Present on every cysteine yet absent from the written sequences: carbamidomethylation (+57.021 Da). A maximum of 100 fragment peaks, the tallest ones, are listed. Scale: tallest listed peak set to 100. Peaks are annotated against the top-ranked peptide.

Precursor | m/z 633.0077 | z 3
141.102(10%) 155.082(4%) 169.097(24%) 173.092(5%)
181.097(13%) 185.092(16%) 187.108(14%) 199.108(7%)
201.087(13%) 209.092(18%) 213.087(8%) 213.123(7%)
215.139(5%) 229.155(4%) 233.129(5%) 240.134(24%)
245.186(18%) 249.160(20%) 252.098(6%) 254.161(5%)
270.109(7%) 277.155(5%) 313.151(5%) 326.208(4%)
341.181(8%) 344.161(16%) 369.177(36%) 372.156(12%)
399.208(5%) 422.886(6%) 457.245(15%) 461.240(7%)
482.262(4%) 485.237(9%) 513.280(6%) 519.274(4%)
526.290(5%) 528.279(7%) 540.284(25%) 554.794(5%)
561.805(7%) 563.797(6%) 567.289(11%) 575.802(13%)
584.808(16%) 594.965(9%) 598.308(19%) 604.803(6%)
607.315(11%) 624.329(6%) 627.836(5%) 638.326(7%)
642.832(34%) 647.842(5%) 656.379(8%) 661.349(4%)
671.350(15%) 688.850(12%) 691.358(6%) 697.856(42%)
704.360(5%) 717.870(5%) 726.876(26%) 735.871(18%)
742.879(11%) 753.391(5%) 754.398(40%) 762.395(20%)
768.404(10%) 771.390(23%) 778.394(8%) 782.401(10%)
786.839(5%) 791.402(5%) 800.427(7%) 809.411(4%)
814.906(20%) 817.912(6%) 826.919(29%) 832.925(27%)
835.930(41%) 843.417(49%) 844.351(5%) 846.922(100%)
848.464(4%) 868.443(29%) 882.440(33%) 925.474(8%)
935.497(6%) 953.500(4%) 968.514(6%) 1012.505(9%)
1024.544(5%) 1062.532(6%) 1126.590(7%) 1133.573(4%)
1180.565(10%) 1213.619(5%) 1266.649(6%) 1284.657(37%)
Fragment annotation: 245.186 -> y2+ +IL, 656.379 -> b7+, 800.427 -> b9+ +SG, 968.514 -> b11+ +PA, 528.279 -> b12++ +S, 1126.590 -> b13+ +A, 563.797 -> b13++, 1213.619 -> b14+ +S, 607.315 -> b14++, 1284.657 -> b15+ +A, 642.832 -> b15++, 691.358 -> b16++ +P, 726.876 -> b17++ +A, 762.395 -> b18++ +A, 826.919 -> b19++ +E, 519.274 -> b12-H2O++, 554.794 -> b13-H2O++, 598.308 -> b14-H2O++, 1266.649 -> b15-H2O+, 717.870 -> b17-H2O++, 753.391 -> b18-H2O++, 817.912 -> b19-H2O++, 240.134 -> internal-APA, 313.151 -> internal-ASGP, 369.177 -> internal-PAAE, 482.262 -> internal-PAAEI, 485.237 -> internal-PASASA
Peptide: KADKAAASGPASASAPAAEIL - 0.99
PTMs: none
Chemical formula: C81H137N23O29
Calculated monoisotopic mass: 1895.9953 Da
Matched intensity: 27%
Backbone bonds with an ion: 11 of 20
Protein: Integral membrane protein 2C (Itm2c, Q91VK4)
Location: 17-37
Species: Mus musculus
Stretches of unproven order: K1-A7, S8-G9, P10-A11

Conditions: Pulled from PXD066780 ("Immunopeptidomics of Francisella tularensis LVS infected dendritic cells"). The experiment did not involve protease digestion of the sample. Data acquired on Q Exactive.